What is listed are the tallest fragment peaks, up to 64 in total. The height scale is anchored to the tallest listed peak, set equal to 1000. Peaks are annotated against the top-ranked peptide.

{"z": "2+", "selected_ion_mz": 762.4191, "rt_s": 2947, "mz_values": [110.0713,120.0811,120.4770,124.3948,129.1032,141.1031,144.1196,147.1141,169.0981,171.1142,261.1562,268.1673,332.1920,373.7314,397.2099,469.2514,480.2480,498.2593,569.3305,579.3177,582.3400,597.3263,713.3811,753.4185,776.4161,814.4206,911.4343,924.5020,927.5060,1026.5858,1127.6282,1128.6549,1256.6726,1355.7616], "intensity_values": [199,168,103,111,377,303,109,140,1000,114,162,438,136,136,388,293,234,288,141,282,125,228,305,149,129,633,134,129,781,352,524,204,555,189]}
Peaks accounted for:
- 110.07: imm(H)
- 129.10: y1-H2O
- 141.10: a2
- 147.11: y1
- 169.10: b2
- 171.11: int(AV)
- 261.16: y3
- 268.17: b3
- 332.19: y4
- 397.21: b4
- 469.25: y5
- 480.25: b5-H2O
- 498.26: b5
- 569.33: a6
- 579.32: b6-H2O
- 582.34: y6
- 597.33: b6
- 713.38: y7
- 753.42: p-H2O++
- 814.42: y8
- 924.50: b9-H2O
- 927.51: y9
- 1026.59: y10
- 1127.63: y11
- 1256.67: y12
- 1355.76: y13
ID: PAVETVLTMLHAGGK (0.99)
Modified residues: none
Formula: C67H114N18O20S
Monoisotopic mass: 1522.8177 Da
Matched intensity: 89%
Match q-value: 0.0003
Precursor neutral mass: 1522.824 Da
Termini: one end was not made by the enzyme
Stretches of unproven order: P1-A2

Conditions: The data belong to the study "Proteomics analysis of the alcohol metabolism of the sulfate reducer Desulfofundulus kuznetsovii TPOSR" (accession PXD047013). Origin (species): Desulfofundulus sp. TPOSR. Recorded for this sample: strain: TPOSR (DSM 110707); genome: GCF_011393055.1; material: cells; treatment: lactate (20 mM) as electron donor; time: mid-exponential phase. Proteins were proteolysed with trypsin. Mass spectrometer Orbitrap Exploris 480, fragmentation HCD.